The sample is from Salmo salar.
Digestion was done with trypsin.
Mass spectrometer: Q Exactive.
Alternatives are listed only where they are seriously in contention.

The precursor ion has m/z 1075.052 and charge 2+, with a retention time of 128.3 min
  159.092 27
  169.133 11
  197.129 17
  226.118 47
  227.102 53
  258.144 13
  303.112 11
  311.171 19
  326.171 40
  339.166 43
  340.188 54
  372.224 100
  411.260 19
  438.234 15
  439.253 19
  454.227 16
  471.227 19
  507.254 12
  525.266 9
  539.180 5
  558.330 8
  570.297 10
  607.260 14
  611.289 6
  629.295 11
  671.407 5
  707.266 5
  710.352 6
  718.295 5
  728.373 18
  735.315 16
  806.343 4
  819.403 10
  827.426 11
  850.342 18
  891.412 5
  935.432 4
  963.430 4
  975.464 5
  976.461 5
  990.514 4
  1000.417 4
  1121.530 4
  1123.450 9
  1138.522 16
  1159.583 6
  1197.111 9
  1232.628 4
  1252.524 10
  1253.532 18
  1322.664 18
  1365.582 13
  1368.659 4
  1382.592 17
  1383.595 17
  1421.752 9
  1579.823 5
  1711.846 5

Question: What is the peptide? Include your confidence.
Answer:
1) VPEIMSAVYMEDILSVPQK (confident)

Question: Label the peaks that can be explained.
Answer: [(372.224, "y3 +PQK"), (558.330, "y5 +SV"), (671.407, "y6 +L"), (1159.583, "y10"), (1322.664, "y11 +Y"), (1421.752, "y12 +V"), (1579.823, "y14 +SA"), (197.129, "b2 +VP"), (326.171, "b3 +E"), (439.253, "b4 +I"), (570.297, "b5 +M"), (728.373, "b7 +SA"), (827.426, "b8 +V"), (990.514, "b9 +Y"), (1121.530, "b10 +M"), (1365.582, "b12 +ED"), (258.144, "y2-NH3"), (710.352, "b7-H2O"), (169.133, "a2"), (411.260, "a4"), (340.188, "int(PEI)"), (471.227, "int(PEIM)"), (539.180, "int(YMED)"), (629.295, "int(PEIMSA)")]

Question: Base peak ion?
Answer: The peak at m/z 372.224 is assigned to y3, which represents the last 3 residues (PQK), charge 1+.

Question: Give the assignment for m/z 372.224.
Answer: For m/z 372.224, the assignment is y3: the last 3 residues (PQK), charge 1+.

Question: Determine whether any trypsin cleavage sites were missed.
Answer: None.